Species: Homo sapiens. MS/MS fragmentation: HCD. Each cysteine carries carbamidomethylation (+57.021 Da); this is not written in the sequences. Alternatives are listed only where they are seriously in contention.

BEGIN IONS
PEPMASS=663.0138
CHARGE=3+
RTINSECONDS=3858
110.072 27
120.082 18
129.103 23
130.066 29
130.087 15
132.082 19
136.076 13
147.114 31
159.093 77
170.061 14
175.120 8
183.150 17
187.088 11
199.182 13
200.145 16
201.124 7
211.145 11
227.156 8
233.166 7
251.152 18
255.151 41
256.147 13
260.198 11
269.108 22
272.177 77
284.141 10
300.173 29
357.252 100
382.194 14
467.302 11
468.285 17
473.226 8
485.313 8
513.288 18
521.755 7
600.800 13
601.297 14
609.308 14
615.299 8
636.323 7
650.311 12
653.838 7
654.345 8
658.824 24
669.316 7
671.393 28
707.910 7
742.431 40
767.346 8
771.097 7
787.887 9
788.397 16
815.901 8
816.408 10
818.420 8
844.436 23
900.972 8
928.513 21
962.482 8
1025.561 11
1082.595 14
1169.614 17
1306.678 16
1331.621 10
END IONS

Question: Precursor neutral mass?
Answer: 1986.020 Da. Working: subtract the proton mass 1.00728 from the m/z, then multiply by 3.

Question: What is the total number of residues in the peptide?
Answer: Residue count: 16.

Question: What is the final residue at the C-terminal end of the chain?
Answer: K = lysine.

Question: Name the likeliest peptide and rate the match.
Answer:
1) WLLHMHSGPWAWQPLK, probability 0.99

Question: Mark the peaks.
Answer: y3 = 357.25, Imm-W = 159.09, a2 = 272.18, y6 = 742.43, y1 = 147.11, b2 = 300.17, y5 = 671.39, Imm-H = 110.07, b11(2+) = 658.82, y14(2+) = 844.44, y1-H2O = 129.10, int HM = 269.11, y7 = 928.51, y8(2+) = 513.29, int LH = 251.15, int PL-CO = 183.15, y4-NH3 = 468.29, y10 = 1169.61, y11 = 1306.68, y1-NH3 = 130.09, int LHM = 382.19, y9 = 1082.60, int PW-CO = 256.15, y4-H2O = 467.30, y8 = 1025.56, int PL = 211.15, y2 = 260.20, b13(2+) 13C = 816.41, int PW = 284.14, y13(2+) = 787.89, y15(2+) = 900.97, y4 = 485.31, b8 = 962.48, b6 = 818.42, b13(2+) = 815.90, y11(2+) 13C = 654.35, y11(2+) = 653.84, int PWAWQ = 669.32